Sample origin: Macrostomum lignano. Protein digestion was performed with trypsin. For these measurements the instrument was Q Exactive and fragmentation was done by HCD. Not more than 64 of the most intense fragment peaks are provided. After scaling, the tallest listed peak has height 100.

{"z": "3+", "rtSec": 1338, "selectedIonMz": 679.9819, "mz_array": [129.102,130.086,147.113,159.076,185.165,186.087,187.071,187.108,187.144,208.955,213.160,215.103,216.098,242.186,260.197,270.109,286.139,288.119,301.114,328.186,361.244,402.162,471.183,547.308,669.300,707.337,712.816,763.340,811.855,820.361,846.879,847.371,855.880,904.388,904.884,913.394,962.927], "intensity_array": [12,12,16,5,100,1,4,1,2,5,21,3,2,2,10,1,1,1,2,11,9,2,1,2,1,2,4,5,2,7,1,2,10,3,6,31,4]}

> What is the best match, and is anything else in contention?
LVDANTSNARC(cam)EC(cam)GETLK [almost certain, 99%]

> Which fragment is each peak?
* 129.102 = y1-18
* 130.086 = y1-17
* 147.113 = y1
* 159.076 = int DA-28
* 185.165 = a2
* 186.087 = int AN
* 187.071 = int DA
* 187.108 = int VD-28
* 213.160 = b2
* 215.103 = int VD
* 216.098 = int NT
* 242.186 = y2-18
* 260.197 = y2
* 270.109 = int GET-18
* 286.139 = int VDA
* 288.119 = int GET
* 301.114 = int DAN
* 328.186 = b3
* 361.244 = y3
* 402.162 = int DANT
* 547.308 = y5
* 669.300 = y11^2+
* 707.337 = y6
* 712.816 = y12^2+
* 763.340 = y13^2+
* 811.855 = y14-17^2+
* 820.361 = y14^2+
* 846.879 = y15-18^2+
* 847.371 = y15-17^2+
* 855.880 = y15^2+
* 904.388 = y16-18^2+
* 904.884 = y16-17^2+
* 913.394 = y16^2+
* 962.927 = y17^2+